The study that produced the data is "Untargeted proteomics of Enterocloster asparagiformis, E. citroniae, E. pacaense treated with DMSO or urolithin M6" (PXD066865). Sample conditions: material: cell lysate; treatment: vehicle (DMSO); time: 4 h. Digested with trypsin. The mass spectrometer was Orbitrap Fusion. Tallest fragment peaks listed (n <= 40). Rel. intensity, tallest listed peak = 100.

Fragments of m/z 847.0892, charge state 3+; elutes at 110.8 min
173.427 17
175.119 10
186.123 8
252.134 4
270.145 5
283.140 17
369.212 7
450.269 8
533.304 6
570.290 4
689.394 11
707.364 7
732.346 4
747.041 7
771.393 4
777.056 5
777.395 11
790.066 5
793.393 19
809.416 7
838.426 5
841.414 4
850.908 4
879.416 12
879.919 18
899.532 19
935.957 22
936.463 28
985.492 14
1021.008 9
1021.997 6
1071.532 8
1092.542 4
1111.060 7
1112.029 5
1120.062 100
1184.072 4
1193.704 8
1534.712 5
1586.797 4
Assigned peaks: y1 +R 175.119 | y11^2 707.364 | y13^2 +GD 793.393 | y14^2 +D 850.908 | y15^2 +G 879.416 | y16^2 +I 935.957 | y17^2 +V 985.492 | y18^2 +A 1021.008 | y19^2 +T 1071.532 | y20^2 +P 1120.062 | y20^3 747.041 | b6 570.290 | y20-H2O^2 1111.060 | b3-H2O 283.140 | parent-NH3^3 841.414 | internal-GK 186.123 | internal-PTA-H2O 252.134 | internal-PTA 270.145 | internal-PTAV 369.212 | y15^2+i 879.919 | y16^2+i 936.463
Suggested sequence: DGKPTAVIGDGDSVIFYNFRPDR 90%
PTMs: none
Molecular formula: C113H171N31O36
Monoisotopic mass: 2538.2503 Da
Precursor mass error: -1.8 ppm
Explained intensity: 70%
Backbone bonds with an ion: 10 of 22
From protein: 2,3-bisphosphoglycerate-independent phosphoglycerate mutase (gpmI, A0A3E2VEK9)
Observed mass: 2538.246 Da
Stretches of unproven order: D1-K3, G11-D12, S13-D22